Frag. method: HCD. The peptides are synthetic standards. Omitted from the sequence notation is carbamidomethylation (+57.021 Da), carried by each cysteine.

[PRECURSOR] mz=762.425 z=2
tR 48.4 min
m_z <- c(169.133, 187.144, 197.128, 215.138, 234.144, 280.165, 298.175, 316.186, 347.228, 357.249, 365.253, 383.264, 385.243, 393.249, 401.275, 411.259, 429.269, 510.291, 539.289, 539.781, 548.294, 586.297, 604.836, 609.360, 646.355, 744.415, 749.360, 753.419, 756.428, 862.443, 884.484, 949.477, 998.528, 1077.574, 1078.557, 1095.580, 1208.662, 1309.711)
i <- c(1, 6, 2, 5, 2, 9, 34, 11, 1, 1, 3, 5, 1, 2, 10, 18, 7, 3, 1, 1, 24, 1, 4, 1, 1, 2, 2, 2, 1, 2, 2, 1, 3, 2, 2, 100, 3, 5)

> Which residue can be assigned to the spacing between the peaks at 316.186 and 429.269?
The gap comes to 113.083. The residue that fits is leucine or isoleucine (L/I), residue mass 113.084.

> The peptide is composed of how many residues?
The peptide has 14 residues.

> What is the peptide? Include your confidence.
#1 LTTIPNGAFVYLSK	very high

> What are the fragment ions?
234.14 [y2], 347.23 [y3], 510.29 [y4], 609.36 [y5], 756.43 [y6], 884.48 [y8], 998.53 [y9], 1095.58 [y10], 548.29 [y10++], 1208.66 [y11], 604.84 [y11++], 1309.71 [y12], 215.14 [b2], 316.19 [b3], 429.27 [b4], 1077.57 [y10-H2O], 1078.56 [y10-NH3], 539.29 [y10-H2O++], 539.78 [y10-NH3++], 646.36 [y12-H2O++], 197.13 [b2-H2O], 298.18 [b3-H2O], 411.26 [b4-H2O], 187.14 [a2], 401.28 [a4], 753.42 [precursor-H2O++], 586.30 [internal-PNGAFV]

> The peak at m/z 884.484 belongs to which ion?
m/z 884.484 is y8: the last 8 residues (GAFVYLSK), charge 1+.

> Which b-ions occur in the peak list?
b2, b3 and b4.

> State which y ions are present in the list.
y2, y3, y4, y5, y6, y8, y9, y10, y11 and y12.